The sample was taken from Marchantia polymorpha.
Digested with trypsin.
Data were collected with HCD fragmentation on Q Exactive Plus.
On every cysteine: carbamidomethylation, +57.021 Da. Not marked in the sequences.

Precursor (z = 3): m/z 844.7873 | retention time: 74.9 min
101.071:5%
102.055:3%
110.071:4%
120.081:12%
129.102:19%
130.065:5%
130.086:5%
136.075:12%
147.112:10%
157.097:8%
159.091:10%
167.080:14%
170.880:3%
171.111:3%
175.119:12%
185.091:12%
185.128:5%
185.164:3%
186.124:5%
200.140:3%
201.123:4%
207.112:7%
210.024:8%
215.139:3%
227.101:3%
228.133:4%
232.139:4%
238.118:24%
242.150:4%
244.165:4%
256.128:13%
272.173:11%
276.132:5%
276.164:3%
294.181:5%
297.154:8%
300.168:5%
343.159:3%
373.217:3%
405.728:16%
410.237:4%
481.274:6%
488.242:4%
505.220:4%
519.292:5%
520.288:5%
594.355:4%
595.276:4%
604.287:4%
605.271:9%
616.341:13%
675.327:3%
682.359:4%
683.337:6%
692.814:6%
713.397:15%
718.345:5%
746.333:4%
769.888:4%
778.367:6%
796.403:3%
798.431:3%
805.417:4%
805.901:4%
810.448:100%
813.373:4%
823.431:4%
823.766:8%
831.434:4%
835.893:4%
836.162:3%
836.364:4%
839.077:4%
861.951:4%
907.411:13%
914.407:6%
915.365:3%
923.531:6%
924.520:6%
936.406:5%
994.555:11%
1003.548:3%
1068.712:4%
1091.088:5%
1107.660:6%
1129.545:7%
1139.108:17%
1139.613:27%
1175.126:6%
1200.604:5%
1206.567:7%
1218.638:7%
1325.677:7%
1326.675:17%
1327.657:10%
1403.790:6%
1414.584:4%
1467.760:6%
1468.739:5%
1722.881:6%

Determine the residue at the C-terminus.
Lysine, K.

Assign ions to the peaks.
y1 +K at 147.11; y2 +F at 294.18; y4 +PQ at 519.29; y5 +P at 616.34; y6 +P at 713.40; y7 +P at 810.45; y7++ at 405.73; y8 +L at 923.53; y9 +A at 994.56; y10 +L at 1107.66; y13 +PAQ at 1403.79; y17++ at 924.52; y19++ +SA at 1003.55; y22++ +PSS at 1139.11; b2 +PS at 185.09; b3 +A at 256.13; b9 at 813.37; b10 +T at 914.41; b12 +SK at 1129.55; b16++ at 769.89; b17++ +A at 805.42; b18 +L at 1722.88; b18++ at 861.95; y1-H2O at 129.10; y1-NH3 at 130.09; b2-H2O at 167.08; b3-H2O at 238.12; b17-H2O++ at 796.40; a2 at 157.10; a3 at 228.13; internal LA at 185.13; internal QL at 242.15; internal QF at 276.13; internal PAQ at 297.15; internal SAPS at 343.16; internal PAQL at 410.24; internal PAQLA at 481.27; internal PAQLAL at 594.36; Q immonium at 101.07; F immonium at 120.08; y22++ 13C at 1139.61

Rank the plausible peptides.
PSAPSSSAQTSKPAQLALPPPPQFK
Posterior probability: 99%

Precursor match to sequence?
The expected m/z is 844.7867, making the error +0.7 ppm.

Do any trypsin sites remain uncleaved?
No missed cleavages.